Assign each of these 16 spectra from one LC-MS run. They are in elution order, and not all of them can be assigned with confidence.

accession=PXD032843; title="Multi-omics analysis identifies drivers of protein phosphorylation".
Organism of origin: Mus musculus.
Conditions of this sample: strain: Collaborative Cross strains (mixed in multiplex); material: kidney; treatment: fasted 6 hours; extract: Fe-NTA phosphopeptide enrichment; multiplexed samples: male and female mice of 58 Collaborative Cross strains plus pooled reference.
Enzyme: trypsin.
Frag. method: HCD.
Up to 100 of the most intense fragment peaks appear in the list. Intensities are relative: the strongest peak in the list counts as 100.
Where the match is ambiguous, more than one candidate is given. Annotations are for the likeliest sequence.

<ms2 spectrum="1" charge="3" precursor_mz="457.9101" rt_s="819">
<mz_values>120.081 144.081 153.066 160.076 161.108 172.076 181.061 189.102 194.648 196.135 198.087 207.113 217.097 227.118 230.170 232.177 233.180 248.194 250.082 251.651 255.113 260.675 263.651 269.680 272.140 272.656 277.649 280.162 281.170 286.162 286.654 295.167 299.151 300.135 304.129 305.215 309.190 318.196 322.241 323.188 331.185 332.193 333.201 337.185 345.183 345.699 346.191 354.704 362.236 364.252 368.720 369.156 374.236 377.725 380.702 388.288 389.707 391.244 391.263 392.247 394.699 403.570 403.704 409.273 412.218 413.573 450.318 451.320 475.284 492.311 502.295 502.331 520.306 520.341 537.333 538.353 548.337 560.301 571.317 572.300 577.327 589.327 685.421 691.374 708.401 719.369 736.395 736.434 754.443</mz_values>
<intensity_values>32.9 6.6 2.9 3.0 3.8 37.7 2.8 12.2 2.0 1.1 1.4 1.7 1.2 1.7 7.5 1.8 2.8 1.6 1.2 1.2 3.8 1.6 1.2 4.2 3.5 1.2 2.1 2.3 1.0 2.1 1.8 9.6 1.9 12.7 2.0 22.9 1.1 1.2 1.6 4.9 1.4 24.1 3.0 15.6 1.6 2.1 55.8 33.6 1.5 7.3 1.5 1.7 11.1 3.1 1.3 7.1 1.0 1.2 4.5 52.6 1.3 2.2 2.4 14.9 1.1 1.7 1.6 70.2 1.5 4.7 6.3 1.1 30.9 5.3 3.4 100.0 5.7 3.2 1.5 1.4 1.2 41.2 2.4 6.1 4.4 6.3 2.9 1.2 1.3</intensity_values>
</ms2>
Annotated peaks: nothing assigned
Candidate: not identified
Precursor neutral mass: 1370.708 Da

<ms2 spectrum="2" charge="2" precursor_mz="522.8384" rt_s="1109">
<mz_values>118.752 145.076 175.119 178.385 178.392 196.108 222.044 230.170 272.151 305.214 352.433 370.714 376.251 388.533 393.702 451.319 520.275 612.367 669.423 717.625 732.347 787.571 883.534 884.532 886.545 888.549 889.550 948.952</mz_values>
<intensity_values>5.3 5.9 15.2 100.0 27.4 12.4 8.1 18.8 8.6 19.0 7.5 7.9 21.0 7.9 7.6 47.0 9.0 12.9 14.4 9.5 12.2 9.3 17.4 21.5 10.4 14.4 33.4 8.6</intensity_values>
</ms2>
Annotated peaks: nothing assigned
Candidate: none found
Precursor neutral mass: 1043.662 Da

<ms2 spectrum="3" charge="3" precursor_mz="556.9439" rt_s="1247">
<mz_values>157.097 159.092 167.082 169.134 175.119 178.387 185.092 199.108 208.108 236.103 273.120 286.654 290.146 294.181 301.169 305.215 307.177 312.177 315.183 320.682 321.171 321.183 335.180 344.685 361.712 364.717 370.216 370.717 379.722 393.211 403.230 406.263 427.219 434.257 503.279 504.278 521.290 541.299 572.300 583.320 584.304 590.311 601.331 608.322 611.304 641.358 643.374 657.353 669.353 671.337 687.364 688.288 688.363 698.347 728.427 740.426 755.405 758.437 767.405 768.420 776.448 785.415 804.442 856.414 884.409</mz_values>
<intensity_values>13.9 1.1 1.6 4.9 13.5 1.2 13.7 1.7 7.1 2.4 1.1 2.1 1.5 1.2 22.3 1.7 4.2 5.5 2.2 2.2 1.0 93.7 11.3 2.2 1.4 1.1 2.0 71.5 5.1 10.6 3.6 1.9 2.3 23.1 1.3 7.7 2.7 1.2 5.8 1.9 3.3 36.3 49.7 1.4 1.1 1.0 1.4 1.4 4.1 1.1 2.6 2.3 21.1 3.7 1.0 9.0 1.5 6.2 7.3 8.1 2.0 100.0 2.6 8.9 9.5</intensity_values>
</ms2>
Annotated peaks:
mz,ion
175.12,y1 +R
290.15,y2 +D
403.23,y3 +L
504.28,y4 +T
601.33,y5 +P
301.17,y5^2
688.36,y6 +S
344.69,y6^2
785.42,y7 +P
393.21,y7^2
434.26,b1 +(+304.21)-E
521.29,b2 +S
688.29,b3 +S(+79.97)
884.41,b5 +PV
273.12,y2-17
583.32,y5-18
584.30,y5-17
671.34,y6-17
767.41,y7-18
503.28,b2-18
590.31,b3-98
687.36,b4-98
406.26,a1
856.41,a5
157.10,internal PS-28
167.08,internal PS-18
185.09,internal PS
199.11,internal PT
294.18,internal PVP
427.22,internal PTLD
611.30,internal PSPTLD
305.22,cleaved tag
Candidate: (+304.21)-ESS(+79.97)PVPSPTLDR
Confidence in the match: 95%
Next best: none close
Precursor neutral mass: 1667.810 Da

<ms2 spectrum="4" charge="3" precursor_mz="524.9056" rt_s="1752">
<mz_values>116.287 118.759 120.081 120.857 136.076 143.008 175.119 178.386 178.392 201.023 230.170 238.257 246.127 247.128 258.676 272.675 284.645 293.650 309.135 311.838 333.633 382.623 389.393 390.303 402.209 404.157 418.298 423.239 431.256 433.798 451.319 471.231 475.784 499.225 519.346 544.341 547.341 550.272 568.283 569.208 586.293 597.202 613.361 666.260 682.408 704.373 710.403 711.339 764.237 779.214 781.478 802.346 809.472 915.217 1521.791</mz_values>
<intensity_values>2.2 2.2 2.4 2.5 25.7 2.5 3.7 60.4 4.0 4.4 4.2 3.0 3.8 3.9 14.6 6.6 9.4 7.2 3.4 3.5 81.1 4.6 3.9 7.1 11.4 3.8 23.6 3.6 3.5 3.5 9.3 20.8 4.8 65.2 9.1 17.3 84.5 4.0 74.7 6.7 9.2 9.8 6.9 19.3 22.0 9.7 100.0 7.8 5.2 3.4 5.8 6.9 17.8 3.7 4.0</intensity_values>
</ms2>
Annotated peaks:
mz,ion
175.12,y1 +R
764.24,y6
382.62,y6^2
418.30,b1 +(+304.21)-L
547.34,b2 +E
710.40,b3 +Y
809.47,b4 +V
402.21,y4-98
569.21,y5-98
666.26,y6-98
333.63,y6-98^2
390.30,a1
519.35,a2
682.41,a3
781.48,a4
136.08,imm. Y
Candidate: (+304.21)-LEYVPS(+79.97)SAS(+79.97)R
Confidence in the match: 55%
Next best: (+304.21)-LEYVPS(+79.97)S(+79.97)ASR - 40%
Precursor neutral mass: 1571.695 Da

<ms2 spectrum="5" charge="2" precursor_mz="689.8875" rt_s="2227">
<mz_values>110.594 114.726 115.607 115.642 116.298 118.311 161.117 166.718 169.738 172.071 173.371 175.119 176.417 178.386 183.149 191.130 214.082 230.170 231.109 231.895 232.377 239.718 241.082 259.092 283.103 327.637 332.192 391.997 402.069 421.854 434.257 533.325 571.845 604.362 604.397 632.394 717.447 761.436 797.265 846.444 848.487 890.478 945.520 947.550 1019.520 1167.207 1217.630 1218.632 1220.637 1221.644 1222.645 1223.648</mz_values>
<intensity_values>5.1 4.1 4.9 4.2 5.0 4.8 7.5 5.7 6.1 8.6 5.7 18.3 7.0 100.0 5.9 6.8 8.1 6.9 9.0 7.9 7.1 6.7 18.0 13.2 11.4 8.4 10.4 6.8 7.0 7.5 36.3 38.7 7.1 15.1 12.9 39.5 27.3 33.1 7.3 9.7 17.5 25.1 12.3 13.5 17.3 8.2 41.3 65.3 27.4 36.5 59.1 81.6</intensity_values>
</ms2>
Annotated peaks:
mz,ion
175.12,y1 +R
846.44,y7
945.52,y8 +V
434.26,b1 +(+304.21)-E
533.33,b2 +V
604.36,b3 +A
717.45,b4 +L
848.49,b5 +M
947.55,b6 +V
Candidate: (+304.21)-EVALMVQER
Confidence in the match: 95%
Next best: none close
Precursor neutral mass: 1377.760 Da

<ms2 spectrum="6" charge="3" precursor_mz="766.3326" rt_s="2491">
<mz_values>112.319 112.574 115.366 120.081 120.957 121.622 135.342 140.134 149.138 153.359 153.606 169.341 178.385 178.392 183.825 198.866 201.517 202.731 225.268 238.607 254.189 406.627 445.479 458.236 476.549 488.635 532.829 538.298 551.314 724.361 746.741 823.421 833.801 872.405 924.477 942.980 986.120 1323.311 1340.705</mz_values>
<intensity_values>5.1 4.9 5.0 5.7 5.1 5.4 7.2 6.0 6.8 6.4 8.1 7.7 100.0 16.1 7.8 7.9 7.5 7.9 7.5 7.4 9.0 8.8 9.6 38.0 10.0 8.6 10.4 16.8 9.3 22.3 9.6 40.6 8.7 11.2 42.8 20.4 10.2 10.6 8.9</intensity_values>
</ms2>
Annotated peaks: nothing assigned
Candidate: no reliable match
Precursor neutral mass: 2295.976 Da

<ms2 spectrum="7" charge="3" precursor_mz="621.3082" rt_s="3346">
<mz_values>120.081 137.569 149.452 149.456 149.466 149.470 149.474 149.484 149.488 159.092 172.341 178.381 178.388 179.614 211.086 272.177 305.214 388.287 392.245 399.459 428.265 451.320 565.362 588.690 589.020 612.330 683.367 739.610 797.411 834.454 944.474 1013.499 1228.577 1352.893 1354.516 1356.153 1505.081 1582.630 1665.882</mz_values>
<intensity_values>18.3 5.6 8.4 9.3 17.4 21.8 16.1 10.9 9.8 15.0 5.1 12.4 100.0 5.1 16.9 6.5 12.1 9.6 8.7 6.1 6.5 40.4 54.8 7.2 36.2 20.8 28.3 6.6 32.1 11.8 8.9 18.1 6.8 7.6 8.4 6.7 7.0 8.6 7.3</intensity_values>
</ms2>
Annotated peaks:
mz,ion
451.32,y1 +K(+304.21)
565.36,y2 +N
392.25,b1 +(+304.21)-S
612.33,b3 +YG
683.37,b4 +A
797.41,b5 +N
944.47,b6 +F
1013.50,b7-98
120.08,imm. F
159.09,imm. W
305.21,cleaved tag
Candidate: (+304.21)-SYGANFS(+79.97)WNK(+304.21)
Confidence in the match: 98%
Next best: none close
Precursor neutral mass: 1860.903 Da

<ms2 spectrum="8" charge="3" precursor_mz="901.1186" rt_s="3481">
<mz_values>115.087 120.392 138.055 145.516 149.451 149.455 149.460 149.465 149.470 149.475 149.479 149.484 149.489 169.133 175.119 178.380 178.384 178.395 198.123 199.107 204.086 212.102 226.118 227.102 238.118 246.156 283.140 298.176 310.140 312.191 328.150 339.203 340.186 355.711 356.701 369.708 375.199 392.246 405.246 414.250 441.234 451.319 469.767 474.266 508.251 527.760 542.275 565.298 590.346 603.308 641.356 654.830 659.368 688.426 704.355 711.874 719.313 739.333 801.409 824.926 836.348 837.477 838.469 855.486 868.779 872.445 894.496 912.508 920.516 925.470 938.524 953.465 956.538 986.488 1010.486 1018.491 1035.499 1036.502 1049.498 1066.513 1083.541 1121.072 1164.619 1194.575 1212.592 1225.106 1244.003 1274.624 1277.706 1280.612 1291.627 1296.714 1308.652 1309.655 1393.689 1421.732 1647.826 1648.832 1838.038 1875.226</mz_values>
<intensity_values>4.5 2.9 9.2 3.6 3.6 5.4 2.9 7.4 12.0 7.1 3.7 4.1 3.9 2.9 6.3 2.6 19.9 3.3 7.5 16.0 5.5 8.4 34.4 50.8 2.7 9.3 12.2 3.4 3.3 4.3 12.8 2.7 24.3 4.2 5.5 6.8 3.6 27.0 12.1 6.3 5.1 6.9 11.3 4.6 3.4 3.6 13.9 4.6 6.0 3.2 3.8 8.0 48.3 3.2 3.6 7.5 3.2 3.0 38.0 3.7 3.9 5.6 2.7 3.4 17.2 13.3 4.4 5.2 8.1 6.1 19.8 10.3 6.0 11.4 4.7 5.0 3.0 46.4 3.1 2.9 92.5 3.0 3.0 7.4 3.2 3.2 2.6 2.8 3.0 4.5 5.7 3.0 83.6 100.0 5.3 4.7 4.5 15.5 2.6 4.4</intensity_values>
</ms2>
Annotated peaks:
mz,ion
175.12,y1 +R
246.16,y2 +A
375.20,y3 +E
474.27,y4 +V
603.31,y5 +E
704.36,y6 +T
801.41,y7 +P
872.45,y8 +A
986.49,y9 +N
1083.54,y10 +P
542.28,y10^2
1308.65,y12 +PQ
654.83,y12^2
1421.73,y13 +L
1647.83,y15 +PE
392.25,b1 +(+304.21)-S
590.35,b3 +PT
953.47,b6 +S(+79.97)PV
1280.61,b9 +TPE
1393.69,b10 +L
1066.51,y10-17
1194.58,y11-17
1291.63,y12-17
659.37,b4-98
739.33,b4-18
855.49,b6-98
956.54,b7-98
1036.50,b7-18
925.47,a6
198.12,internal PQ-28
199.11,internal PT
212.10,internal PN
226.12,internal PQ
227.10,internal PE
283.14,internal PNA
298.18,internal PVT
310.14,internal TPE-18
328.15,internal TPE
339.20,internal LPQ
340.19,internal PEL
441.23,internal TPEL
508.25,internal PQPNA
565.30,internal PELPQ
1309.66,y12 iso1
Candidate: (+304.21)-SPTS(+79.97)PVTPELPQPNAPTEVEAR
Confidence in the match: 98%
Next best: none close
Precursor neutral mass: 2700.334 Da

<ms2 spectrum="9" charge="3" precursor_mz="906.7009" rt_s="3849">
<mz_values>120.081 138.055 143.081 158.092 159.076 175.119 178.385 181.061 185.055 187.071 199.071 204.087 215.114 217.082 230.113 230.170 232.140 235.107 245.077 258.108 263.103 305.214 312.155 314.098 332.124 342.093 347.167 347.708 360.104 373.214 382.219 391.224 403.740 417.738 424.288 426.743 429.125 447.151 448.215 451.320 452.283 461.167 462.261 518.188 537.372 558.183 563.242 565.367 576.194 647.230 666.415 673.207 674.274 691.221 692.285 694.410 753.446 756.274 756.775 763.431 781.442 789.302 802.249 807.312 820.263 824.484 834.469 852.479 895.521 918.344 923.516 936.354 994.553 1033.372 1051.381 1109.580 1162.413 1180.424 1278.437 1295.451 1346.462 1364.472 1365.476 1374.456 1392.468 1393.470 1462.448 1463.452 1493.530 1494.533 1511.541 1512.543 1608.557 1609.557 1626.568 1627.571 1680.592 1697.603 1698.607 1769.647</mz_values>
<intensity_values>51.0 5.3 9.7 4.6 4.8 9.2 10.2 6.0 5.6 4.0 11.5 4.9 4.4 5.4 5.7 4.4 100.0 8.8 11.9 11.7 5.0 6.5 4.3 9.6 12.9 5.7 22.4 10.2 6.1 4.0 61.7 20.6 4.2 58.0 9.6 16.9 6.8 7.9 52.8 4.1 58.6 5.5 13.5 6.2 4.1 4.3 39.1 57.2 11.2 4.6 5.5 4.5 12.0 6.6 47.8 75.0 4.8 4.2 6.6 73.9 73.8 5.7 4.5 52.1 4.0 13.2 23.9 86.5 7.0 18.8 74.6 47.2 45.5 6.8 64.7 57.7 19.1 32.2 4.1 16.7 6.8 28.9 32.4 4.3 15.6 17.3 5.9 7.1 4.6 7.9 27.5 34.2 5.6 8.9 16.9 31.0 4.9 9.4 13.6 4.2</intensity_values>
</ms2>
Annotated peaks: nothing assigned
Candidate: no peptide assigned
Precursor neutral mass: 2717.081 Da

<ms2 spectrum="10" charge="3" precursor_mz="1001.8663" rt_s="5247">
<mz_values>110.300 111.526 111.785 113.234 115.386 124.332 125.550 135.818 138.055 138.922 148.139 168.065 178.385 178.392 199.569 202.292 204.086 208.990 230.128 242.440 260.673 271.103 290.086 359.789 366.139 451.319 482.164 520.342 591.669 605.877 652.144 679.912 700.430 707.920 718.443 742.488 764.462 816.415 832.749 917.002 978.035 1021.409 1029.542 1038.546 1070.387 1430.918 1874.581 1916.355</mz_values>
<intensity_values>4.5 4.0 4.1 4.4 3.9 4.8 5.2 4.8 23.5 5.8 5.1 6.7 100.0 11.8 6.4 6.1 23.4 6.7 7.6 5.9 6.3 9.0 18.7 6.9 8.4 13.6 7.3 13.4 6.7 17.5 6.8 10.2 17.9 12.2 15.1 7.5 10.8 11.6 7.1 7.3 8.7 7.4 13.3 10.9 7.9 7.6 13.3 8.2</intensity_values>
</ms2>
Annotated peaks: nothing assigned
Candidate: no confident match
Precursor neutral mass: 3002.577 Da

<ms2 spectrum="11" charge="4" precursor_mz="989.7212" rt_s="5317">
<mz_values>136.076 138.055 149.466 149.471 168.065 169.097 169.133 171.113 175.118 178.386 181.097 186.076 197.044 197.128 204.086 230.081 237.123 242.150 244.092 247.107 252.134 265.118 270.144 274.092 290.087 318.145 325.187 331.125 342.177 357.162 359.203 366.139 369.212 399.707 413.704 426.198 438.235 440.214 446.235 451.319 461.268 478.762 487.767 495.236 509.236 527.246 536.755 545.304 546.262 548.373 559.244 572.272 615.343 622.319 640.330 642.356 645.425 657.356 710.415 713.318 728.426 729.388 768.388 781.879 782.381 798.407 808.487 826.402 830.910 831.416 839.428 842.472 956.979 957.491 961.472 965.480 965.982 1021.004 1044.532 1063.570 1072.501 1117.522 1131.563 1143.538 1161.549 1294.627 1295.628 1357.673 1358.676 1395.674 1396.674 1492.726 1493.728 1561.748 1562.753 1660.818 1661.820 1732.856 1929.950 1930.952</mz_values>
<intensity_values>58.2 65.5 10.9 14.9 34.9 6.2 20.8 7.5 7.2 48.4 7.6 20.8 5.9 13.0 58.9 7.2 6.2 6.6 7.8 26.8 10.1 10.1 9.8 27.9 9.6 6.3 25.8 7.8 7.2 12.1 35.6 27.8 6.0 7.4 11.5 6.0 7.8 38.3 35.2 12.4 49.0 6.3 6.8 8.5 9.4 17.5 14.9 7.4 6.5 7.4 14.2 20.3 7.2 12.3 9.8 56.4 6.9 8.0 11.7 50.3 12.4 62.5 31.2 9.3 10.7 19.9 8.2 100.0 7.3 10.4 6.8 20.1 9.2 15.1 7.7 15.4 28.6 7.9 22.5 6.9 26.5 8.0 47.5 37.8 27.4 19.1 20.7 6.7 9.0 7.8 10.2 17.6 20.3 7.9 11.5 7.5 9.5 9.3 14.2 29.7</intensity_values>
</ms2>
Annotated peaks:
mz,ion
175.12,y1 +R
359.20,y3 +PS
446.24,y4 +S
545.30,y5 +V
642.36,y6 +P
729.39,y7 +S
842.47,y8 +I
957.49,y9 +D
1044.53,y10 +S
1131.56,y11 +S
1294.63,y12 +Y
1395.67,y13 +T
1492.73,y14 +P
559.24,b2 +(+304.21)-SS(+79.97)
713.32,b4 +PG
826.40,b5 +L
1161.55,b8 +YTA
1357.67,b10 +PV
342.18,y3-17
1561.75,y15-98
1660.82,y16-98
830.91,y16-98^2
1929.95,y19-98
965.48,y19-98^2
461.27,b2-98
615.34,b4-98
728.43,b5-98
1072.50,b7-18
1063.57,b8-98
1143.54,b8-18
798.41,a5
169.10,internal AP
169.13,internal PV-28
171.11,internal GL
197.13,internal PV
237.12,internal YT-28
242.15,internal LQ
244.09,internal QD
247.11,internal YT-18
252.13,internal TAP-18
265.12,internal YT
270.14,internal TAP
325.19,internal PVQ
331.13,internal QDS
369.21,internal TAPV
440.21,internal PVQD
527.25,internal PVQDS
640.33,internal PVQDSL
136.08,imm. Y
831.42,y16-98^2 iso1
965.98,y19-98^2 iso1
1295.63,y12 iso1
1358.68,b10 iso1
1396.67,y13 iso1
1493.73,y14 iso1
1562.75,y15-98 iso1
1661.82,y16-98 iso1
1930.95,y19-98 iso1
Candidate: (+304.21)-SS(+79.97)PGLYTAPVQDSLQPTAVS(+79.97)PTYSSDISPVSPSR
Confidence in the match: 85%
Next best: (+304.21)-S(+79.97)SPGLYTAPVQDSLQPTAVS(+79.97)PTYSSDISPVSPSR - 10%
Precursor neutral mass: 3954.856 Da

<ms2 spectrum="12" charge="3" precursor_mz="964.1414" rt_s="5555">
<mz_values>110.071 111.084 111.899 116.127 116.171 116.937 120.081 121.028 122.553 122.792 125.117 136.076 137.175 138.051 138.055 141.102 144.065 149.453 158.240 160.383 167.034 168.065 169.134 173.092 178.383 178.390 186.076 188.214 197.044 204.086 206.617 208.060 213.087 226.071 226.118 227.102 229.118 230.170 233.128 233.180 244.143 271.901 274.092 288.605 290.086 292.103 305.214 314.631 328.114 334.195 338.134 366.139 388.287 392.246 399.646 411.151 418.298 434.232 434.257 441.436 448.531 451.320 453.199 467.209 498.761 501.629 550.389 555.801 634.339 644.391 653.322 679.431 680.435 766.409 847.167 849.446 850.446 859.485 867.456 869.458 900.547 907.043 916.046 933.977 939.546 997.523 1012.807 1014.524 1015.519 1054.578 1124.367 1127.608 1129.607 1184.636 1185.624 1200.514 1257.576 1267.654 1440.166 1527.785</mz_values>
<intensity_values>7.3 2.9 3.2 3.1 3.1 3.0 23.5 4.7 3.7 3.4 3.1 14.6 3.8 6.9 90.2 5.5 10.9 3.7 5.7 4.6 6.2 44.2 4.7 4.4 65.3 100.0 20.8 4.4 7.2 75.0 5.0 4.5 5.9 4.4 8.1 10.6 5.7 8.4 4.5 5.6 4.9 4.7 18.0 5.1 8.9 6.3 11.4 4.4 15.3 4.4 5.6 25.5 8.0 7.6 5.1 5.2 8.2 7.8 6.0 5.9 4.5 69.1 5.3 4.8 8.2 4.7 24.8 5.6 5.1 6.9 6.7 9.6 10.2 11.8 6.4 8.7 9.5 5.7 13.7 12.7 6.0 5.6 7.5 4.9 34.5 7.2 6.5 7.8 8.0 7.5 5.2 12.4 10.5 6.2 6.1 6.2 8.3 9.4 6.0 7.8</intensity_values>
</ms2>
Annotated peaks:
mz,ion
451.32,y1 +K(+304.21)
550.39,y2 +V
679.43,y3 +E
939.55,y5 +PY
1054.58,y6 +D
392.25,b1 +(+304.21)-S
653.32,b3 +C(+57.02)T
766.41,b4 +L
867.46,b5 +T
1014.52,b6 +F
1127.61,b7 +L
1184.64,b8 +G
849.45,b5-18
328.11,internal PDD
120.08,imm. F
136.08,imm. Y
305.21,cleaved tag
850.45,b5-18 iso1
1015.52,b6 iso1
1185.62,b8 iso1
Candidate: (+304.21)-SC(+57.02)TLTFLGSTAT(+79.97)PDDPYEVK(+304.21)
Confidence in the match: 60%
Next best: (+304.21)-SC(+57.02)TLTFLGS(+79.97)TATPDDPYEVK(+304.21) - 25%; (+304.21)-SC(+57.02)TLTFLGST(+79.97)ATPDDPYEVK(+304.21) - 10%
Precursor neutral mass: 2889.402 Da

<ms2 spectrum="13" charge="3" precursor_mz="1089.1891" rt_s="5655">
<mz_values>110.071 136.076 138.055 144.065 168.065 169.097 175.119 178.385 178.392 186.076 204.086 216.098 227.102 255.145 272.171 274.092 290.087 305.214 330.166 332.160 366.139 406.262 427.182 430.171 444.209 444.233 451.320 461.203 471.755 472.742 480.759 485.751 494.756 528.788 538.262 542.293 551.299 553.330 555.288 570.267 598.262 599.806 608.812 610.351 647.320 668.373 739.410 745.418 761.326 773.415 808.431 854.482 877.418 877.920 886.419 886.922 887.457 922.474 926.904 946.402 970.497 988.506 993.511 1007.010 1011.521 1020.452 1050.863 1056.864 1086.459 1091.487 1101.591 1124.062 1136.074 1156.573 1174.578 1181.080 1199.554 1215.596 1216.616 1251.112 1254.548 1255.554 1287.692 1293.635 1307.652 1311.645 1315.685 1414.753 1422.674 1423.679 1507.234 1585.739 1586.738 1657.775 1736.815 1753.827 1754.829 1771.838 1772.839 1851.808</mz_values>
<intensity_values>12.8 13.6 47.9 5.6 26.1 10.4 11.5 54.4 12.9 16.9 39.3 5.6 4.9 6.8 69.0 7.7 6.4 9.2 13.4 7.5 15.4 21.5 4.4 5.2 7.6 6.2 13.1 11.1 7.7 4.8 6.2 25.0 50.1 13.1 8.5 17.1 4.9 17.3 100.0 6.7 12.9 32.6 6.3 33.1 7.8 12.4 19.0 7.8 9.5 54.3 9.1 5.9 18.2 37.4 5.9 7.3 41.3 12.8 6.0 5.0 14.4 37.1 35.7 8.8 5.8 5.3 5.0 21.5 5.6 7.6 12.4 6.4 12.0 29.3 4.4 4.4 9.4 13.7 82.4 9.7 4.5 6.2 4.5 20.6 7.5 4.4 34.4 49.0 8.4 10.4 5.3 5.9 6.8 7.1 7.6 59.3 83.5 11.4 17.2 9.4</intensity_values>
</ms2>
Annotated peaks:
mz,ion
175.12,y1 +R
272.17,y2 +P
555.29,y5 +PGE
668.37,y6 +L
739.41,y7 +A
1020.45,y9 +NS(+79.97)
1091.49,y10 +A
1254.55,y11 +Y
1851.81,y16
406.26,b1 +(+304.21)-T
553.33,b2 +F
610.35,b3 +G
773.42,b4 +Y
887.46,b5 +N
988.51,b6 +T
1101.59,b7 +I
1216.62,b8 +D
1315.69,b9 +V
1414.75,b10 +V
255.15,y2-17
538.26,y5-17
808.43,y8-98
922.47,y9-98
993.51,y10-98
1156.57,y11-98
1293.64,y12-98
647.32,y12-98^2
1422.67,y13-98
1585.74,y14-98
1753.83,y16-98
877.42,y16-98^2
970.50,b6-18
1255.55,b19-17^2
745.42,a4
1287.69,a9
169.10,internal PA
216.10,internal NT
227.10,internal EP
330.17,internal TID
332.16,internal PAY
430.17,internal YEH
444.21,internal NTID
461.20,internal PAYE
598.26,internal PAYEH
761.33,internal PAYEHY
110.07,imm. H
136.08,imm. Y
305.21,cleaved tag
877.92,y16-98^2 iso1
1423.68,y13-98 iso1
1586.74,y14-98 iso1
1754.83,y16-98 iso1
Candidate: (+304.21)-TFGYNTIDVVPAYEHYANS(+79.97)ALPGEPR
Confidence in the match: 99%
Next best: none close
Precursor neutral mass: 3264.545 Da

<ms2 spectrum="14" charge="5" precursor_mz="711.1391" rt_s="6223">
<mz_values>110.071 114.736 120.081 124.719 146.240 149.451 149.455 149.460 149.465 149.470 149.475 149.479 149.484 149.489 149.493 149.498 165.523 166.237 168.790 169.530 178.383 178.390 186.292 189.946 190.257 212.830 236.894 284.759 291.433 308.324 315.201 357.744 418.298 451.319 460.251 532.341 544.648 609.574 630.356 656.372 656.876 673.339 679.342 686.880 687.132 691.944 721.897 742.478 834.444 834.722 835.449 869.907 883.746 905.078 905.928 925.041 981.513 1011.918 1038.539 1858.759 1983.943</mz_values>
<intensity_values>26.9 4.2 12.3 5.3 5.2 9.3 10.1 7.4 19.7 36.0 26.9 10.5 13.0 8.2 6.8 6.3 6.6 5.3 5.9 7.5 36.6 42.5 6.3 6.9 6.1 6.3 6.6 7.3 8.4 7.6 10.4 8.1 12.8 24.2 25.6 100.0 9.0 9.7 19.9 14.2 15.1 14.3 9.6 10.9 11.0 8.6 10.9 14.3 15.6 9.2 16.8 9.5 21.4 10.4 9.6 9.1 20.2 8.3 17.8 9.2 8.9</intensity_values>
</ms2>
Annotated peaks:
mz,ion
460.25,y4
630.36,y6 +GL
834.44,y8 +GF
981.51,y9 +F
1038.54,y10 +G
418.30,b1 +(+304.21)-I
532.34,b2 +N
742.48,b4 +PL
656.37,b9^2
721.90,b10^2 +M
110.07,imm. H
120.08,imm. F
656.88,b9^2 iso1
835.45,y8 iso1
Candidate: (+304.21)-INPLFGHLDMHS(+79.97)GGQSGPM(+15.99)HGFGFGLPTSR
Confidence in the match: 45%
Next best: (+304.21)-INPLFGHLDMHSGGQS(+79.97)GPM(+15.99)HGFGFGLPTSR - 35%; (+304.21)-INPLFGHLDM(+15.99)HS(+79.97)GGQSGPMHGFGFGLPTSR - 10%
Precursor neutral mass: 3550.659 Da

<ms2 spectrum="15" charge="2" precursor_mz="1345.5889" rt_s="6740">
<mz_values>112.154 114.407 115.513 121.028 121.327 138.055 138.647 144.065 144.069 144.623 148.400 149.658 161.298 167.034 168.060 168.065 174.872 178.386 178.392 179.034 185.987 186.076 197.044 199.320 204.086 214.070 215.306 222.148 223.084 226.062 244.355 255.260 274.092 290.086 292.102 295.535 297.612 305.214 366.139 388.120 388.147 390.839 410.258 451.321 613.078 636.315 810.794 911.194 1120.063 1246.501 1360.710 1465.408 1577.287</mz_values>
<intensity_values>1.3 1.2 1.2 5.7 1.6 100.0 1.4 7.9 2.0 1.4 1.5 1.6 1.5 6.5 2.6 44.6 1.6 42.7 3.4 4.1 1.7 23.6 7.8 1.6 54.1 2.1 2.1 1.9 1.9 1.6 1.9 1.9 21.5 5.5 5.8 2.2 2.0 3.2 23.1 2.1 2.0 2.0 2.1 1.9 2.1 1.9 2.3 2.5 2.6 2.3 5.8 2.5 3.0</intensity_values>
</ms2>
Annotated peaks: nothing assigned
Candidate: unassigned
Precursor neutral mass: 2689.163 Da

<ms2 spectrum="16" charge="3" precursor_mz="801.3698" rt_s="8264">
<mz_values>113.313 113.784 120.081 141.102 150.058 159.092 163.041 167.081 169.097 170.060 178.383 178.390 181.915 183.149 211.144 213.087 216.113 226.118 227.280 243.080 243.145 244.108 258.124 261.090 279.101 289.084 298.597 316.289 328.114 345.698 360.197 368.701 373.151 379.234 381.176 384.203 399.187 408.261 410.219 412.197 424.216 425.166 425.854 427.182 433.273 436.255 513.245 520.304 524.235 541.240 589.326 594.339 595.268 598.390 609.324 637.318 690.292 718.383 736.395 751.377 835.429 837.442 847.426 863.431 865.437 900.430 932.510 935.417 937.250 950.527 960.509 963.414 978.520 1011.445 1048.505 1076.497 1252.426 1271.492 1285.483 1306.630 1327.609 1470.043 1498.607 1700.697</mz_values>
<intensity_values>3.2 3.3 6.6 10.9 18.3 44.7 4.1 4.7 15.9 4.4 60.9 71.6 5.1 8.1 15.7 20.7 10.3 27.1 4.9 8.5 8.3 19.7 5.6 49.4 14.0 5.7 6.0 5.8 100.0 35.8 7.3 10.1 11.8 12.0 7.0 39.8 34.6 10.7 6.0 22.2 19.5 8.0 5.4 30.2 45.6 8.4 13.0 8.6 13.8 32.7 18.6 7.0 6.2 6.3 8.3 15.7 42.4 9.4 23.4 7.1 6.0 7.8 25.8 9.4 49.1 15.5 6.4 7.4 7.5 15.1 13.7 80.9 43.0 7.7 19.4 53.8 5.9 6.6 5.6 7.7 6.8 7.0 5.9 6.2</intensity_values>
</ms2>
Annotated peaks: nothing assigned
Candidate: no peptide assigned
Precursor neutral mass: 2401.088 Da